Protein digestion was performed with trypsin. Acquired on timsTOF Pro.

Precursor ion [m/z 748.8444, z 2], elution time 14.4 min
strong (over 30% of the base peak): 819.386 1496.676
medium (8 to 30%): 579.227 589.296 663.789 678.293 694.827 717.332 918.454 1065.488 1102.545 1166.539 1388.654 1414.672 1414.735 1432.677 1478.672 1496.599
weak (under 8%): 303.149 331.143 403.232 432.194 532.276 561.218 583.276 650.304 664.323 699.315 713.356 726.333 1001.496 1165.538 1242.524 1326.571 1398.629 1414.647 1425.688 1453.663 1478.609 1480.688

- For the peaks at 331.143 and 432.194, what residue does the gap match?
  The distance between the peaks is 101.051, which fits the residue mass of threonine (T), 101.048.

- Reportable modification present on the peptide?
  Yes, the peptide has carbamidomethylation on the N-terminus, carbamidomethylation on C2 and oxidation on M4.

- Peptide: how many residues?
  A total of 12 residues.

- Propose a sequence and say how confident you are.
  [Carbamidomethyl]-LC[Carbamidomethyl]TM[Oxidation]VTEGEVER
Certainty: 0.85
Not ruled out: none of these 0.15

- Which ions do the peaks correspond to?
  a2 = 303.149, b2 = 331.143, y3 = 403.232, b3 = 432.194, y4 = 532.276, b4-18 = 561.218, b4 = 579.227, y5 = 589.296, a5 = 650.304, y11(2+) = 663.789, b5 = 678.293, y7 = 819.386, y8 = 918.454, y9-64 = 1001.496, y9 = 1065.488, y10-64 = 1102.545, y10 = 1166.539, y11 = 1326.571, p = 1496.676

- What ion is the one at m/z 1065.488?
  The peak at m/z 1065.488 is y9: the last 9 residues (MVTEGEVER), charge 1+.

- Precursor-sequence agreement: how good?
  Theoretical m/z 748.8396; mass error +6.4 ppm.

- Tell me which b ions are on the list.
  b2, b3, b4 and b5.

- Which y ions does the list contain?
  y3, y4, y5, y7, y8, y9, y10 and y11.